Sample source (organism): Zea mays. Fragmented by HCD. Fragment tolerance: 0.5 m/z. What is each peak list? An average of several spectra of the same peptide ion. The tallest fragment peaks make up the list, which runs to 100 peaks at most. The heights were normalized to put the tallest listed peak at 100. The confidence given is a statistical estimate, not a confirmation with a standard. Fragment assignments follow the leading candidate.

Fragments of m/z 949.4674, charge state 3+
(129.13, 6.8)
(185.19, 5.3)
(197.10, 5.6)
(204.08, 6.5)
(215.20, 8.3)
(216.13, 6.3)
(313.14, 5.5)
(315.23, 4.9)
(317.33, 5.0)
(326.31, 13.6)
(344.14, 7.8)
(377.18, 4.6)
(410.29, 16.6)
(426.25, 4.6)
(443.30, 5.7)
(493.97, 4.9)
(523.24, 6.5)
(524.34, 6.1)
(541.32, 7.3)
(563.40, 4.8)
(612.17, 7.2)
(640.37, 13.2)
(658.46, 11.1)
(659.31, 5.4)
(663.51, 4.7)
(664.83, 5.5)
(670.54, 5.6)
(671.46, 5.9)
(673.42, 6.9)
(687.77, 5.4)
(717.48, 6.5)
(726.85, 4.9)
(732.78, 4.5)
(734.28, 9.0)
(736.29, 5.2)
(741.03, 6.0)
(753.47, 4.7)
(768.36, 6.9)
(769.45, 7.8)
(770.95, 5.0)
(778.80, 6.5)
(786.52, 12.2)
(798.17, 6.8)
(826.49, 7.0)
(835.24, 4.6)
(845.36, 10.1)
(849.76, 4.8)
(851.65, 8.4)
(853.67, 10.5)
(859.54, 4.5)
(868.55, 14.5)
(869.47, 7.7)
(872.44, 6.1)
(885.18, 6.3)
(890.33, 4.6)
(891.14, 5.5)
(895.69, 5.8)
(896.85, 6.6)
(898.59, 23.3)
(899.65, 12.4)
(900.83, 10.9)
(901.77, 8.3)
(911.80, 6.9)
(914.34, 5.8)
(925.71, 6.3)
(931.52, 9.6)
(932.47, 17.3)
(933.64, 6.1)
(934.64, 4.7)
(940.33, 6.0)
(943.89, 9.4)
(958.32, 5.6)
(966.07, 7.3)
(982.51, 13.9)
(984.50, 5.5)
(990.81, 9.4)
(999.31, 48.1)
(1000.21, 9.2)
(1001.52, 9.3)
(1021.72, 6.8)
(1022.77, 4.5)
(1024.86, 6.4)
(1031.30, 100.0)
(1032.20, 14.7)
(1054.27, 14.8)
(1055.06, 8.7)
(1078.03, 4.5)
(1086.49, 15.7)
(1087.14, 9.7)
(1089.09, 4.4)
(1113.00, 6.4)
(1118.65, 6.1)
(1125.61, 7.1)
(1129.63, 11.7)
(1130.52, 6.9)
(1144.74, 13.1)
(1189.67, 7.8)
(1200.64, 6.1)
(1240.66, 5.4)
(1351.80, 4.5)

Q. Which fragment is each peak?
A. a2 215.20 | b3-18 326.31 | b3 344.14 | b5-18 541.32 | b6-18 640.37 | b6 658.46 | b6 iso1 659.31 | y6 or y12^2 734.28 | b7 786.52 | y14^2 826.49 | y8 932.47 | y8 iso1 933.64 | prec-18^3 943.89 | y17^2 982.51 | y18^2 1031.30 | y20^2 1144.74 | y10 1189.67

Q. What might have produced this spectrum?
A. {"ELTSQVQPPSKPSYDEKPTPM[Oxidation]SQQK": 0.99}

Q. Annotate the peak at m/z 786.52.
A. The peak at m/z 786.52 is assigned to b7, which represents the first 7 residues (ELTSQVQ), charge 1+.